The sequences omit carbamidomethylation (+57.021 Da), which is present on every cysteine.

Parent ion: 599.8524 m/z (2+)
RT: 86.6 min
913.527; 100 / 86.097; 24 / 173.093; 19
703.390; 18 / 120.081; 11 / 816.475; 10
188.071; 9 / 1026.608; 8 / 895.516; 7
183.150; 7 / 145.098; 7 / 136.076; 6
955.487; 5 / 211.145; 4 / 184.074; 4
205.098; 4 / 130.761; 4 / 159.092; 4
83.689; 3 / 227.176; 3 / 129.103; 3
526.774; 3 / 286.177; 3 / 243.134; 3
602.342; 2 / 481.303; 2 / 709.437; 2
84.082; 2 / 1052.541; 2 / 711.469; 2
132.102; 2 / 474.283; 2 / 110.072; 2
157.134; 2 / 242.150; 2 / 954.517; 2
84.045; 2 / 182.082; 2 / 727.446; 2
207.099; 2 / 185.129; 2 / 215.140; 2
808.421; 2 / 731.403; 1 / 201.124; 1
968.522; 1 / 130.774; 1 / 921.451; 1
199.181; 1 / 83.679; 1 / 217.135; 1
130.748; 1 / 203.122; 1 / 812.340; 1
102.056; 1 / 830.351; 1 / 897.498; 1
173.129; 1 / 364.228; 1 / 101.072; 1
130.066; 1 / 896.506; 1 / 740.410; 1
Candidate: TALPLTQLRW
Estimated probability: 99%
Chemical formula: C56H91N15O14
Calculated monoisotopic mass: 1197.6870 Da
Explained intensity: 71%
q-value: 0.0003
Organism: Homo sapiens
Ions assigned:
84.045  Imm-Q-17
86.097  Imm-L/I
101.072  Imm-Q
145.098  a2
157.134  internal-AL-28
159.092  Imm-W
173.093  b2
183.150  internal-LP-28
185.129  internal-AL
205.098  y1
211.145  internal-LP
215.140  internal-LT
242.150  internal-QL
286.177  b3
474.283  y3
602.342  y4
703.390  y5
709.437  internal-PLTQLR
816.475  y6
895.516  y7-18
896.506  y7-17
913.527  y7
1026.608  y8

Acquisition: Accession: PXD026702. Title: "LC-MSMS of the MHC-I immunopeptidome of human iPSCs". Taxonomy: Homo sapiens. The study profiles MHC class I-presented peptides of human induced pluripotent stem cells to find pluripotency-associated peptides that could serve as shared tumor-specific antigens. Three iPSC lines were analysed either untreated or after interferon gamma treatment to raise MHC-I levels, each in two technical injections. Proteolytic digestion was not part of the sample preparation. Spectra from Q Exactive HF.